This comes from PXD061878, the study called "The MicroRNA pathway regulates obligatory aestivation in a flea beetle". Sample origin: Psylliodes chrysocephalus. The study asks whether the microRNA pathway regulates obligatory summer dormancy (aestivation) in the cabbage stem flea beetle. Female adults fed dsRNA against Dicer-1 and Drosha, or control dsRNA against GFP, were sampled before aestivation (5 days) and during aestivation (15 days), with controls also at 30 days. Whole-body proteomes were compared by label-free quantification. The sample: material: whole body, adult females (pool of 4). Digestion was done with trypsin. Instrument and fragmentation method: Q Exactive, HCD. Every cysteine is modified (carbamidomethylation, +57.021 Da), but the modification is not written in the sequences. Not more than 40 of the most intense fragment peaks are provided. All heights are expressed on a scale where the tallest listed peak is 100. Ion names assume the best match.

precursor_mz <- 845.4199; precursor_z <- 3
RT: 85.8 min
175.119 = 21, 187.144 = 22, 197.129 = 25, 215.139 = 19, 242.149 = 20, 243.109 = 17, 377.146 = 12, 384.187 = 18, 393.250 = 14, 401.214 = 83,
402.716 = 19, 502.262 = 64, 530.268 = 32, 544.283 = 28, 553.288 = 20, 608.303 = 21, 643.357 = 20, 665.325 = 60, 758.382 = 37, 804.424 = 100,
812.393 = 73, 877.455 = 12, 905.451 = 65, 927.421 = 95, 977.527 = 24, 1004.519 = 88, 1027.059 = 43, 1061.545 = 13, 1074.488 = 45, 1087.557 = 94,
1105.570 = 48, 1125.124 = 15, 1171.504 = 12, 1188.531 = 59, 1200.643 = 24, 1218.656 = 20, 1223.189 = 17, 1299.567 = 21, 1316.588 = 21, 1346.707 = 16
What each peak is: 175.119 is y_1; 401.214 is y_3; 502.262 is y_4; 665.325 is y_5; 812.393 is y_6; 927.421 is y_7; 1074.488 is y_8; 1188.531 is y_9; 1316.588 is y_10; 530.268 is b_5; 643.357 is b_6; 758.382 is b_7; 905.451 is b_8; 1004.519 is b_9; 1105.570 is b_10; 553.288 is b_10(2+); 1218.656 is b_11; 1346.707 is b_12; 384.187 is y_3-NH3; 1171.504 is y_9-NH3; 1299.567 is y_10-NH3; 1087.557 is b_10-H2O; 544.283 is b_10-H2O(2+); 1200.643 is b_11-H2O; 197.129 is a_2; 877.455 is a_8; 187.144 is int. TL-CO; 215.139 is int. TL; 242.149 is int. LQ; 243.109 is int. QN; 377.146 is int. NFD
First choice: [Gln->pyro-Glu]-QLAPHLDFVTLQNFDFYTPER (very high, 99%)
Mods: cyclisation to pyroglutamate on the N-terminus
Chemical formula: C119H168N28O34
Precursor mass error: +4.0 ppm
Matched intensity: 82%
Bond coverage: 15 of 20
Species: Psylliodes chrysocephalus
Order taken from the database: Q1-H5, P19-E20